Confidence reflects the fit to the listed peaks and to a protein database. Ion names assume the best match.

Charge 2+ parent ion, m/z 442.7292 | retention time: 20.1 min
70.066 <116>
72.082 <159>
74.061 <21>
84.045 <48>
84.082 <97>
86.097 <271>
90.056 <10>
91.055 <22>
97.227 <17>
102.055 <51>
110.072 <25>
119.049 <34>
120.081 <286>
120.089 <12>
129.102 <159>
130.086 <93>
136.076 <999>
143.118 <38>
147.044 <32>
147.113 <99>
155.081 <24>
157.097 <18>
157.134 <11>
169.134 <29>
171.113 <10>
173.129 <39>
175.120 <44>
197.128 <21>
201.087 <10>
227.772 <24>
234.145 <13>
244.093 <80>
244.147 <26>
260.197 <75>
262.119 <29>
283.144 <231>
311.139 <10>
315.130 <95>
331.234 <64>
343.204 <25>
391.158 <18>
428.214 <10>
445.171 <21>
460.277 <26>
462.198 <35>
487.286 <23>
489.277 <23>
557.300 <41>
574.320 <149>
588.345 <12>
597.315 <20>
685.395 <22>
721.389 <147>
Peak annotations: 84.05 -> Imm-E-H2O; 84.08 -> Imm-K-NH3; 86.10 -> Imm-L/I; 102.06 -> Imm-E; 120.08 -> Imm-F; 129.10 -> y1-H2O; 130.09 -> y1-NH3; 136.08 -> Imm-Y; 147.11 -> y1; 201.09 -> int(EA); 244.09 -> int(NE); 260.20 -> y2; 262.12 -> int(FN); 283.14 -> a2; 311.14 -> b2; 315.13 -> int(NEA); 331.23 -> y3; 428.21 -> int(NEAL); 460.28 -> y4; 462.20 -> int(FNEA); 574.32 -> y5; 721.39 -> y6
Putative peptide: YFNEALK - 0.99
Modifications: none; Elemental formula: C42H61N9O12; Monoisotopic mass: 883.4440 Da; Precursor mass error: -0.1 ppm; Matched intensity: 76%; Backbone bonds with an ion: 6 of 6; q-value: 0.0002; Source protein: Tetratricopeptide repeat protein (MXAN_4208, Q1D4P0); Order not fixed by the main ion series: none

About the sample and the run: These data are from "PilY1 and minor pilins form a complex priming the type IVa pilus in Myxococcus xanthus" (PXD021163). This sample is of Myxococcus xanthus DK 1622 origin. The digesting enzyme was trypsin. These spectra were measured on Q Exactive.